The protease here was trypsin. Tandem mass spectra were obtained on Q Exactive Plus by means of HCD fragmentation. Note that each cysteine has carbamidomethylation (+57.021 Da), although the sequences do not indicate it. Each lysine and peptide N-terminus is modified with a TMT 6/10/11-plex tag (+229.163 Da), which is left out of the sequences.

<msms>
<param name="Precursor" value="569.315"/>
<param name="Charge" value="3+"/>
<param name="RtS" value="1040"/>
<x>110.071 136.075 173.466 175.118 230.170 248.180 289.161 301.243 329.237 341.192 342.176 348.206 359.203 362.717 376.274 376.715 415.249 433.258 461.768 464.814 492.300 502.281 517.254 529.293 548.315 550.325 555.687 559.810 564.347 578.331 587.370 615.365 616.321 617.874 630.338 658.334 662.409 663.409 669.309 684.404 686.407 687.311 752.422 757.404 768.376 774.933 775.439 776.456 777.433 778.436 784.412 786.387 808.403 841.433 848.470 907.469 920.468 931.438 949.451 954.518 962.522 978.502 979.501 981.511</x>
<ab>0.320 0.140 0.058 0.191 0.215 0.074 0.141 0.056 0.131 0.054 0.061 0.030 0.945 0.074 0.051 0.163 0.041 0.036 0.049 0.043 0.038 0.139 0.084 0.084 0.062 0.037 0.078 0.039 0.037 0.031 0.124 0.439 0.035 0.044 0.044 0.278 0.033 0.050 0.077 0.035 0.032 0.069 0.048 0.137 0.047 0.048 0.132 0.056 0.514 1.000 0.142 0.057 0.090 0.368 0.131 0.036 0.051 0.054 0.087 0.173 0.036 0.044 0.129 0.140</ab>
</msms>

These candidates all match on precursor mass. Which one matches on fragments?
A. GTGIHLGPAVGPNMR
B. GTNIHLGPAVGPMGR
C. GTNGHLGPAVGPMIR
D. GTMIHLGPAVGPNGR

Choose B, GTNIHLGPAVGPMGR. Matched fragment ions of the b and y series: 5 for A, 12 for B, 2 for C and 1 for D.

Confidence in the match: very strong, 99%
Annotated peaks: {"110.07": "H immonium", "175.12": "y1", "230.17": "cleaved tag", "376.72": "b5++", "433.26": "b6++", "461.77": "b7++", "502.28": "b3", "517.25": "y5", "587.37": "a4", "615.37": "b4", "616.32": "y6", "752.42": "b5", "757.40": "b14-H2O++", "784.41": "y8", "841.43": "y9", "954.52": "y10"}